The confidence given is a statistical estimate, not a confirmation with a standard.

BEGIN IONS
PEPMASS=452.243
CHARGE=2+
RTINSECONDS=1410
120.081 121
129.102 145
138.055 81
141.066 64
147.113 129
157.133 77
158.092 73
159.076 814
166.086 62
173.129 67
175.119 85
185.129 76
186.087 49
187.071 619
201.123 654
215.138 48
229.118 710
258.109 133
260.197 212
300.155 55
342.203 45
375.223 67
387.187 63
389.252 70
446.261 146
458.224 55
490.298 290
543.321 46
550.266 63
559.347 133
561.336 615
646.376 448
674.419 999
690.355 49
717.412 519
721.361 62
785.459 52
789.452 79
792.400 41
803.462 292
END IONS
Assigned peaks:
147.113: y(1) +K
260.197: y(2) +L
375.223: y(3) +D
446.261: y(4) +A
559.347: y(5) +L
646.376: y(6) +S
717.412: y(7) +A
187.071: b(2) +GE
258.109: b(3) +A
458.224: b(5) +SL
129.102: y(1)-H2O
159.076: a(2)
300.155: int LAD
387.187: int SLAD
Matches:
#1 GEASLADLK (confidence 0.99)
Mods: none
Molecular formula: C38H66N10O15
Calculated mass: 902.4709 Da
Share of listed intensity explained: 42%
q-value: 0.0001
Neutral mass: 902.471 Da
Order not fixed by the main ion series: G1-E2

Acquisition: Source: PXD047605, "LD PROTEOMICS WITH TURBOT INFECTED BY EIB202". The biological material was derived from Scophthalmus maximus. Recorded for this sample: material: liver lipid droplets; time: 48 hours post-injection; treatment: PBS injection (control). Enzymatic digestion was performed using trypsin. Recorded with HCD fragmentation (instrument: Q Exactive HF).